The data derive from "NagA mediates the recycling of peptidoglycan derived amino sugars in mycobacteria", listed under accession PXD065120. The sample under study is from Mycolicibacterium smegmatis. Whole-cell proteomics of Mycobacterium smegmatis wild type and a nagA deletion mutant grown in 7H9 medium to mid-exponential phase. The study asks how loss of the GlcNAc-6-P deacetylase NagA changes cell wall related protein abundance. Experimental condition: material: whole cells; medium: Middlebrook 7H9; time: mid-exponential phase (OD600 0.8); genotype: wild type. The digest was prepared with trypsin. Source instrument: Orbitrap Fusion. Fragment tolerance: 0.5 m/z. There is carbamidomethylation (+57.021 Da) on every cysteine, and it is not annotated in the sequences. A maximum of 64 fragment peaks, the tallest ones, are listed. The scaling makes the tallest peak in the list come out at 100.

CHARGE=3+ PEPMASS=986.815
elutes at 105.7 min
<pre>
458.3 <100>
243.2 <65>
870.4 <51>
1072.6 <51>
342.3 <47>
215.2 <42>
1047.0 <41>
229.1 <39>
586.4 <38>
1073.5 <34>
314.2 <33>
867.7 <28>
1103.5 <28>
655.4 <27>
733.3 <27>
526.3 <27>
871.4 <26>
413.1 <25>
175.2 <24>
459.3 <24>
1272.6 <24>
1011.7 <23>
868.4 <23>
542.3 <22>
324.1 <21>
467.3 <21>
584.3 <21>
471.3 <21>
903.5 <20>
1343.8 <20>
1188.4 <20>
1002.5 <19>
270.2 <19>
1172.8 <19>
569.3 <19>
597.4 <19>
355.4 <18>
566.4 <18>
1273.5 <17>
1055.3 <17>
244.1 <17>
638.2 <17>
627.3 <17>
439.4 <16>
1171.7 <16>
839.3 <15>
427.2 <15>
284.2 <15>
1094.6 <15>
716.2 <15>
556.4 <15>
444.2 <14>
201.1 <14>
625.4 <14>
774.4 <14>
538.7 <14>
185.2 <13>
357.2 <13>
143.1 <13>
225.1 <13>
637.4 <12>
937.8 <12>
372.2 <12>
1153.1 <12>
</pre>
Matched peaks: 175.2 = y(1) | 215.2 = a(2) | 225.1 = b(2)-18 | 243.2 = b(2) | 314.2 = a(3) | 342.3 = b(3) | 458.3 = y(3) | 459.3 = y(3) 13C | 471.3 = b(4) | 566.4 = b(5)-18 | 569.3 = y(4)-17 | 584.3 = b(5) | 586.4 = y(4) | 637.4 = b(6)-18 | 655.4 = b(6) | 733.3 = y(5) | 870.4 = y(6) | 871.4 = y(6) 13C | 1072.6 = y(8) | 1073.5 = y(8) 13C | 1171.7 = y(9) | 1188.4 = y(22)^2 | 1272.6 = y(10) | 1273.5 = y(10) 13C | 1343.8 = y(11)
Sequence: ELVELAVLAESAGMDSATVSDHFQPWR
P(correct): 99%
Next best: none
Modified residues: none; Calculated monoisotopic mass: 2957.4229 Da; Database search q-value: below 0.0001; Protein match: F420-dependent glucose-6-phosphate dehydrogenase (fgd, A0QQJ4); Residues: 19-45; Taxon: Mycolicibacterium smegmatis; Neutral mass: 2957.423 Da